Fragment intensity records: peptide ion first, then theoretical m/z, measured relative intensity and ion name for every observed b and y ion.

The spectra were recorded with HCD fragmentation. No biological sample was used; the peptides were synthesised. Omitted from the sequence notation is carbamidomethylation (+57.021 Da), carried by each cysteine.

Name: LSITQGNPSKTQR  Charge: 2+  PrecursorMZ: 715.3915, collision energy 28
201.123	17 b2
404.225	17 y3
508.268	17 y9^2
558.791	100 y10^2
615.333	67 y11^2
658.849	50 y12^2
716.405	100 y6
830.448	17 y7
887.469	100 y8
1015.528	50 y9
1116.576	50 y10

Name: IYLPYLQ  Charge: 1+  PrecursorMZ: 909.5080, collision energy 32
147.076	22 y1
260.160	67 y2
277.155	46 b2
390.239	10 b3
423.224	8 y3
487.292	16 b4
520.277	100 y4
633.361	17 y5
650.355	12 b5

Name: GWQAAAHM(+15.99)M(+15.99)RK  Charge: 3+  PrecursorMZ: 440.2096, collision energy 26
244.108	47 b2
367.675	2 y5^2
372.167	4 b3
403.194	4 y6^2
438.713	12 y7^2
474.231	61 y8^2
538.260	100 y9^2
586.758	1 b10^2
597.285	2 y4
734.344	2 y5
805.381	1 y6
876.418	1 y7